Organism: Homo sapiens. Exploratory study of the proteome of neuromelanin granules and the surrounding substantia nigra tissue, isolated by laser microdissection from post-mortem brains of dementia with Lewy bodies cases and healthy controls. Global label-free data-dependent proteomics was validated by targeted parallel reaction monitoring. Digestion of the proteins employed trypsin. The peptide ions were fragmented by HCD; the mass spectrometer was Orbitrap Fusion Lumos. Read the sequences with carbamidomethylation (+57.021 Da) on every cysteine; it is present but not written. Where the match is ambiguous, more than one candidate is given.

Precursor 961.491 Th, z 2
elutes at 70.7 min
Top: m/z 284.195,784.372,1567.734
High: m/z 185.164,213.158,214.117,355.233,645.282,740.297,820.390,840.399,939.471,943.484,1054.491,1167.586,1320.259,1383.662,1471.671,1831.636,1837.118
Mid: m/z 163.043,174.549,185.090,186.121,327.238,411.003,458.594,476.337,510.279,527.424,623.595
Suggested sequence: VLAAPSSELDVNTDIYSK - probable
Mods: none | Chemical formula: C84H136N20O31 | Explained intensity: 69% | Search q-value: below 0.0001 | Residues the ladder does not order: V1-L2, P5-S6, S7-E8, N12-D14, I15-K18
Peak annotations: y14+ 1567.734, b3+ 284.195, y14++ 784.372, b2+ 213.158, y12+ 1383.662, a2+ 185.164, y8+ 939.471, y7+ 840.399, y10+ 1167.586, b4+ 355.233, y9+ 1054.491, VN internal 214.117, a4+ 327.238, y4+ 510.279, PS internal 185.090, VN-CO internal 186.121